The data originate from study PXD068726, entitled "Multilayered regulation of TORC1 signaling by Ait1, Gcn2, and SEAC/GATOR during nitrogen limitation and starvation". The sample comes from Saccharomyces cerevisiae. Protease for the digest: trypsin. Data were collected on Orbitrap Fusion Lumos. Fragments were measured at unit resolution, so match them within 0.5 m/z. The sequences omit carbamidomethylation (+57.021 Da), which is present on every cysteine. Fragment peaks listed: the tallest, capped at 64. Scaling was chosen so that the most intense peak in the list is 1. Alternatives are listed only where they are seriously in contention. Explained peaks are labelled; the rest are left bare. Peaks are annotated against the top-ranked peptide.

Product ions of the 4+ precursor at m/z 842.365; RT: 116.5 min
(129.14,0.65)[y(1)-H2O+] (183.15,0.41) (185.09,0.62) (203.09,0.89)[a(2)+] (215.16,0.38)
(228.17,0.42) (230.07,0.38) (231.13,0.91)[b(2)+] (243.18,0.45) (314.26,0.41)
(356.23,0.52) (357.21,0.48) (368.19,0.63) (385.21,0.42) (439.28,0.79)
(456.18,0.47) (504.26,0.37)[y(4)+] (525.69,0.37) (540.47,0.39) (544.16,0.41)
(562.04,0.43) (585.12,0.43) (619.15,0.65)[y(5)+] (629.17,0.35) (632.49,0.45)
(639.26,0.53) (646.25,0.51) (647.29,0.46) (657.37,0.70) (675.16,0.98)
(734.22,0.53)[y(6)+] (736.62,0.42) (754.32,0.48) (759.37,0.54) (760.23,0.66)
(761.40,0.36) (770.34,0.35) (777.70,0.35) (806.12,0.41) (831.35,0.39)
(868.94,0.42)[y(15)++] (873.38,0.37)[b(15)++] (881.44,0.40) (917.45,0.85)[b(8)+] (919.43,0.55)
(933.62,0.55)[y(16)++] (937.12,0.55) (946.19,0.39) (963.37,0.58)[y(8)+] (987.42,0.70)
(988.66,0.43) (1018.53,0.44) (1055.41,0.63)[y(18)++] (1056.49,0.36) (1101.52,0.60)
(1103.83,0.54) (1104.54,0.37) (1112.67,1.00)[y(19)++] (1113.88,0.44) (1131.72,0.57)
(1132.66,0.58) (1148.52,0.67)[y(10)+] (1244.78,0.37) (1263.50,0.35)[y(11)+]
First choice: TETTEIIEIINDEENDDEDGKDNDDNNEK [0.99]
Chemical formula: C133H208N36O66 | Calculated mass: 3365.4026 Da | Explained intensity: 28% | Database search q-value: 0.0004 | From protein: Protein ILM1 (ILM1, P47155) | Species: Saccharomyces cerevisiae | Observed mass: 3365.431 Da